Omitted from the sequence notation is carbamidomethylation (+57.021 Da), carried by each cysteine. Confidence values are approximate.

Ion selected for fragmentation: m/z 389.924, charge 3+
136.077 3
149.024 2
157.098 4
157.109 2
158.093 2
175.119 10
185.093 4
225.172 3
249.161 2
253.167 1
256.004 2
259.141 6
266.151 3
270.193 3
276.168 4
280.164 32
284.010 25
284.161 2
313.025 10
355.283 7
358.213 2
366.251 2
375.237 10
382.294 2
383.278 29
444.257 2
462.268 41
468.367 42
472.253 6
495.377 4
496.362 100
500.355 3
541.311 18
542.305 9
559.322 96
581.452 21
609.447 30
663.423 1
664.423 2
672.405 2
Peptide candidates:
- RILILPSVTR [99%]
Formula: C53H98N16O13; Theoretical neutral mass: 1166.7499 Da; Explained intensity: 87%; Order not shown by the fragments: R1-I2
Interpreted peaks: b4 (496.362), y5 (559.322), a4 (468.367), y4 (462.268), y5^2+ (280.164), b5 (609.447), b3 (383.278), a5 (581.452), y5-H2O (541.311), y3 (375.237), y1 (175.119), a3 (355.283), y2-NH3 (259.141), y2 (276.168), PS-CO internal (157.098), PS internal (185.093), PSV-H2O internal (266.151), b2 (270.193), y3-NH3 (358.213), y6 (672.405), y4-H2O (444.257), y1-H2O (157.109), y1-NH3 (158.093), PSV internal (284.161), b3-NH3 (366.251), b2-NH3 (253.167)

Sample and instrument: The sample analysed here came from Homo sapiens. For these spectra the fragmentation method was HCD.